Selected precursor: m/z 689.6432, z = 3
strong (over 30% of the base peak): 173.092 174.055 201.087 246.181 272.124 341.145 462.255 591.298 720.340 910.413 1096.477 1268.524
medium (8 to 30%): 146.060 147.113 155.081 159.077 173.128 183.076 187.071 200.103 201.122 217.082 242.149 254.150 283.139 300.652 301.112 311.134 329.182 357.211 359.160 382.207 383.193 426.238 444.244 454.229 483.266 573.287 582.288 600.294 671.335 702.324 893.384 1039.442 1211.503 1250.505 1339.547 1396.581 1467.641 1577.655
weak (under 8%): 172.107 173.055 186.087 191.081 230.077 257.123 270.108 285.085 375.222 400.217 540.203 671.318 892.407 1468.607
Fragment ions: 147.113 -> y1, 159.077 -> AS internal, 172.107 -> QA-CO internal, 173.055 -> GD internal, 173.092 -> a2, 173.128 -> SI-CO internal, 183.076 -> b2-H2O, 186.087 -> GAG internal, 187.071 -> GE internal, 200.103 -> QA internal, 201.087 -> b2, 201.122 -> SI internal, 217.082 -> ES internal, 230.077 -> GDG internal, 242.149 -> IQ internal, 246.181 -> y2, 257.123 -> QAG internal, 272.124 -> b3, 301.112 -> GAGD internal, 329.182 -> SIQ internal, 341.145 -> b4-H2O, 357.211 -> y3-H2O, 359.160 -> b4, 375.222 -> y3, 400.217 -> ASIQ internal, 444.244 -> y4-H2O, 454.229 -> b5-H2O, 462.255 -> y4, 573.287 -> y5-H2O, 582.288 -> b6-H2O, 591.298 -> y5, 600.294 -> b6, 671.335 -> b7, 702.324 -> y6-H2O, 720.340 -> y6, 892.407 -> y7-H2O, 893.384 -> y7-NH3, 910.413 -> y7, 1096.477 -> y9, 1211.503 -> y10, 1250.505 -> y11-H2O, 1268.524 -> y11, 1396.581 -> y13, 1577.655 -> y15-H2O
Interpretation: AEASIQAGAGDGEW(kyn)EESEVK
Match probability: 0.90
Runners-up: none found
Calculated mass: 2065.9076 Da
Mass error: +0.1 ppm
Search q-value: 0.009
Source protein: Neuroblast differentiation-associated protein AHNAK (AHNAK, Q09666)
Neutral mass: 2065.908 Da

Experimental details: The analysed material came from Homo sapiens. Recorded for this sample: material: cells; extract: streptavidin pull-down of biotinylated proteins. enzyme=trypsin. The mass spectrometer used for acquisition was Q Exactive HF. Where isotope peaks gave a fragment's charge, it was converted to its singly charged m/z.